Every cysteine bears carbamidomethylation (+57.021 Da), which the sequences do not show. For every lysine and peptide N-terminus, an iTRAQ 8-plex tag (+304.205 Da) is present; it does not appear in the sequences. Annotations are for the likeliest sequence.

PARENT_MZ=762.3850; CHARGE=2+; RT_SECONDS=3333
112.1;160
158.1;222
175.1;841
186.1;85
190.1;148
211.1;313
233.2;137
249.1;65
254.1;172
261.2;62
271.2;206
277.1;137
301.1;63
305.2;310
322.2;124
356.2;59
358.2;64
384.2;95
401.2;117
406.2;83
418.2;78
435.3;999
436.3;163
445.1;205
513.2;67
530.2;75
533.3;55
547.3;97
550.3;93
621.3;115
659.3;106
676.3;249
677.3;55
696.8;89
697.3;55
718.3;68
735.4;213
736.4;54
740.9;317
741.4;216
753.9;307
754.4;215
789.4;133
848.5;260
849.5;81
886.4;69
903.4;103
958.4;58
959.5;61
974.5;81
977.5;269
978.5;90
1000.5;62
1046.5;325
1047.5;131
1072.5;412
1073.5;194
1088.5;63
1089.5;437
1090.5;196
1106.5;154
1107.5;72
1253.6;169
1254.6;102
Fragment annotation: 175.1 -> y1, 322.2 -> y2, 435.3 -> y3, 550.3 -> y4, 977.5 -> y7, 1106.5 -> y8, 547.3 -> b2, 974.5 -> b5, 1089.5 -> b6, 158.1 -> y1-NH3, 305.2 -> y2-NH3, 533.3 -> y4-NH3, 959.5 -> y7-H2O, 1088.5 -> y8-H2O, 753.9 -> parent-H2O^2+, 436.3 -> y3 iso1, 978.5 -> y7 iso1, 1090.5 -> b6 iso1, 1107.5 -> y8 iso1
Possible identities:
1. LEYYTDIM(+15.99)R (prob. 0.65)
Measured neutral mass: 1522.755 Da

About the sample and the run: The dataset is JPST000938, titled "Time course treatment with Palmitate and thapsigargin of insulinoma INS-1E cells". The origin of the sample is Rattus rattus. Recorded for this sample: material: INS-1E insulinoma cells; strain: INS-1E. Protease for the digest: trypsin. Measured on LTQ Orbitrap Velos (HCD). Fragment masses are of low resolution, good to about 0.5 m/z.